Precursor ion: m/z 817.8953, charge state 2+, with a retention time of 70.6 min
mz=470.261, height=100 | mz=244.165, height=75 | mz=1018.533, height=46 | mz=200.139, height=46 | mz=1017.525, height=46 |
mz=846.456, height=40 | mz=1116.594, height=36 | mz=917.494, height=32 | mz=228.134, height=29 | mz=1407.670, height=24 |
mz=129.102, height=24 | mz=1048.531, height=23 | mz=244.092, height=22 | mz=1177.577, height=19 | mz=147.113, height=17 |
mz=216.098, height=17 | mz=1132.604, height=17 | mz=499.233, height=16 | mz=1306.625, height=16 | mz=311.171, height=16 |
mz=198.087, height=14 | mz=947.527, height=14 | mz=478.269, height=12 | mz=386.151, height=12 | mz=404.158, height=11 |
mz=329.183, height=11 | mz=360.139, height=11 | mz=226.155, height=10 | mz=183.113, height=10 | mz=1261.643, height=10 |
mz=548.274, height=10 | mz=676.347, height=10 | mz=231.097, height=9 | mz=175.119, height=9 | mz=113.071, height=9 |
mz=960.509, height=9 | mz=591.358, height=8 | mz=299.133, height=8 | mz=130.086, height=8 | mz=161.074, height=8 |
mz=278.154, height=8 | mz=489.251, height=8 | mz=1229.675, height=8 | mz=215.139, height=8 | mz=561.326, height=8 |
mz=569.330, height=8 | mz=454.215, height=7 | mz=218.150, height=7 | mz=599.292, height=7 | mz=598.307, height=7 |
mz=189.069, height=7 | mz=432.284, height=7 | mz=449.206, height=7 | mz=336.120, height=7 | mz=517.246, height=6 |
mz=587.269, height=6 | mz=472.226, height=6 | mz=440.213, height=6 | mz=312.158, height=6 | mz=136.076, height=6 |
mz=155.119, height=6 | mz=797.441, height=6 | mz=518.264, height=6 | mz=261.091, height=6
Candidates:
* NLTEEMAGLDETIAK (90%)
Monoisotopic mass: 1633.7869 Da; Explained intensity: 36%; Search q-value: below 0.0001; Measured neutral mass: 1633.776 Da; Residues whose order the peaks leave open: N1-L2, G8-L9, T12-I13
Peak labels:
  147.113 y1+
  218.150 y2+
  432.284 y4+
  561.326 y5+
  676.347 y6+
  846.456 y8+
  917.494 y9+
  1048.531 y10+
  1177.577 y11+
  1306.625 y12+
  1407.670 y13+
  228.134 b2+
  329.183 b3+
  587.269 b5+
  129.102 y1-H2O+
  130.086 y1-NH3+
  311.171 b3-H2O+
  312.158 b3-NH3+
  440.213 b4-H2O+
  200.139 a2+
  360.139 int. TEE

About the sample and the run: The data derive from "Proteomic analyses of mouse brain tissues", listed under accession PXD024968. Species sampled: Mus musculus. Protease used: trypsin. Instrument used: Q Exactive HF. Fragmentation used: HCD.